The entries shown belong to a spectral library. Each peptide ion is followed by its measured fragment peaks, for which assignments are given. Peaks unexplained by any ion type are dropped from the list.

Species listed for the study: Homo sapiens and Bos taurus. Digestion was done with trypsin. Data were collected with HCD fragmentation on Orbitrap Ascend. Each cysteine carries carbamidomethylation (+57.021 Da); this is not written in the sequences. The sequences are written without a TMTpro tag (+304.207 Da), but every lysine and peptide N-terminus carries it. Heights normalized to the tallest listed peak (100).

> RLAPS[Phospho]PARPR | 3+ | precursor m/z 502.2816
Mz=157.107, I=4, ann=y1-18
Mz=175.118, I=6, ann=y1
Mz=231.160, I=6, ann=b1^2
Mz=254.160, I=2, ann=y2-18
Mz=272.170, I=5, ann=y2
Mz=298.683, I=4, ann=y5^2
Mz=305.213, I=3, ann=tag ion
Mz=323.220, I=8, ann=b3^2
Mz=406.256, I=17, ann=b5-98^2
Mz=469.624, I=100, ann=parent-98^3
Mz=496.608, I=2, ann=parent-17^3
Mz=557.372, I=4, ann=b2-17
Mz=579.333, I=3, ann=y5-17
Mz=596.357, I=12, ann=y5
Mz=628.403, I=4, ann=b3-17
Mz=762.432, I=3, ann=y7-98
Mz=811.503, I=2, ann=b5-98
How sure: 0.99

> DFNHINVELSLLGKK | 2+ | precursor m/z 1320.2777
Mz=305.211, I=15, ann=tag ion
Mz=420.238, I=33, ann=b1
Mz=451.314, I=53, ann=y1
Mz=681.345, I=31, ann=b3
Mz=818.412, I=53, ann=b4
Mz=883.618, I=15, ann=y2
Mz=931.491, I=54, ann=b5
Mz=940.629, I=61, ann=y3
Mz=1045.527, I=33, ann=b6
Mz=1053.723, I=25, ann=y4
Mz=1110.653, I=18, ann=y14^2
Mz=1144.596, I=33, ann=b7
Mz=1253.812, I=44, ann=y6
Mz=1311.762, I=100, ann=parent-17^2
Mz=1366.929, I=26, ann=y7
Mz=1386.731, I=17, ann=b9
Mz=1709.084, I=42, ann=y10
How sure: 0.99

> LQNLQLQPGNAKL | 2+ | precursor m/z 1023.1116
Mz=390.301, I=7, ann=a1
Mz=418.296, I=20, ann=b1
Mz=546.356, I=15, ann=b2
Mz=564.405, I=10, ann=y2
Mz=635.439, I=11, ann=y3
Mz=660.394, I=16, ann=b3
Mz=749.466, I=5, ann=y4
Mz=773.474, I=23, ann=b4
Mz=901.540, I=32, ann=b5
Mz=903.550, I=100, ann=y6
Mz=957.565, I=28, ann=b12^2
Mz=1014.102, I=10, ann=parent-18^2
Mz=1014.606, I=68, ann=parent-17^2
Mz=1031.600, I=24, ann=y7
Mz=1142.677, I=69, ann=b7
Mz=1144.693, I=16, ann=y8
Mz=1272.754, I=7, ann=y9
Mz=1627.917, I=8, ann=y12
How sure: 0.99

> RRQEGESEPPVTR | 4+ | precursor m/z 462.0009
Mz=158.091, I=16, ann=y1-17
Mz=175.117, I=54, ann=y1
Mz=236.646, I=15, ann=y4^2
Mz=259.141, I=9, ann=y2-17
Mz=285.172, I=58, ann=y5^2
Mz=305.213, I=11, ann=tag ion
Mz=309.208, I=19, ann=b2^2
Mz=375.227, I=21, ann=y3
Mz=383.208, I=17, ann=b7^3
Mz=426.215, I=47, ann=b8^3
Mz=457.497, I=19, ann=parent-18^4
Mz=457.749, I=24, ann=parent-17^4
Mz=458.568, I=56, ann=b9^3
Mz=472.284, I=100, ann=y4
Mz=530.794, I=12, ann=b6^2
Mz=565.797, I=17, ann=b7-17^2
Mz=569.331, I=49, ann=y5
Mz=574.310, I=16, ann=b7^2
Mz=630.311, I=19, ann=b8-17^2
Mz=638.825, I=67, ann=b8^2
How sure: 0.98